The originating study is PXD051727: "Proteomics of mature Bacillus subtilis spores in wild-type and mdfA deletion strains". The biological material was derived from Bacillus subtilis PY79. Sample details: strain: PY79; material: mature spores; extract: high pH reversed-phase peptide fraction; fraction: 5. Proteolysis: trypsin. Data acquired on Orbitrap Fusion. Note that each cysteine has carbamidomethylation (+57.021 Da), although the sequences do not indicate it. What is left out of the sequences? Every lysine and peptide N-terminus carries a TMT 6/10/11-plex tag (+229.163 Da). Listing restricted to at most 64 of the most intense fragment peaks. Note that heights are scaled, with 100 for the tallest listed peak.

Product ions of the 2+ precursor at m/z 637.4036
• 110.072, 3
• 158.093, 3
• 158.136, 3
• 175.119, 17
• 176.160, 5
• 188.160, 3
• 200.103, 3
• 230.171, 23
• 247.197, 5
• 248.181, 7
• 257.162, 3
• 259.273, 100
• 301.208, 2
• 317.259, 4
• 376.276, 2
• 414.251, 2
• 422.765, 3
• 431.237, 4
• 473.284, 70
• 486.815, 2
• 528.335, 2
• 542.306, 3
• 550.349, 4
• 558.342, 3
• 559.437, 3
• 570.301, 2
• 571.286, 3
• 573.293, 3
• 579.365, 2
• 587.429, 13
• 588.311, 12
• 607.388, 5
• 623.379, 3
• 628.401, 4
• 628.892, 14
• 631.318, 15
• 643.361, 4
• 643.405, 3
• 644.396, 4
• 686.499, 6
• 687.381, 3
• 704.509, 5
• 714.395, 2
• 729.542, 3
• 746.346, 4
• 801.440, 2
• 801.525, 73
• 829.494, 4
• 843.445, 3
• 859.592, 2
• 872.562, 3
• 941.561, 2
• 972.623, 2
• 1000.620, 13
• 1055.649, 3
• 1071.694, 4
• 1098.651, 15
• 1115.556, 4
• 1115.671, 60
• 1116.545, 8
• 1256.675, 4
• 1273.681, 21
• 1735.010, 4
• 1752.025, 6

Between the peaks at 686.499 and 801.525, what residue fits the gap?
The distance between the peaks is 115.026, which fits the residue mass of asparagine (N) with deamidation, 115.027.

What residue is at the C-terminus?
Arginine, R.

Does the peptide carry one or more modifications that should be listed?
Yes (deamidation on N3).

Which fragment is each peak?
158.093 [y1-NH3] | 175.119 [y1] | 230.171 [cleaved tag] | 257.162 [y2-NH3] | 473.284 [y4] | 550.349 [b6 2+] | 559.437 [a1] | 571.286 [y5-NH3] | 587.429 [b1] | 588.311 [y5] | 628.401 [precursor-H2O 2+] | 628.892 [precursor-NH3 2+] | 686.499 [b2] | 687.381 [y6] | 801.525 [b3] | 872.562 [b4] | 972.623 [a5] | 1000.620 [b5]

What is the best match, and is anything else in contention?
KVN(deam)AQVR, 0.99

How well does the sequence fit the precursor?
m/z (calc) = 637.4033; error = +0.5 ppm.

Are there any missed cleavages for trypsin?
n = 1; after K1.

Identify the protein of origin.
Pyridoxal 5'-phosphate synthase subunit PdxS (pdxS, P37527), residues 166 to 172.

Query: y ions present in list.
y1, y4, y5 and y6.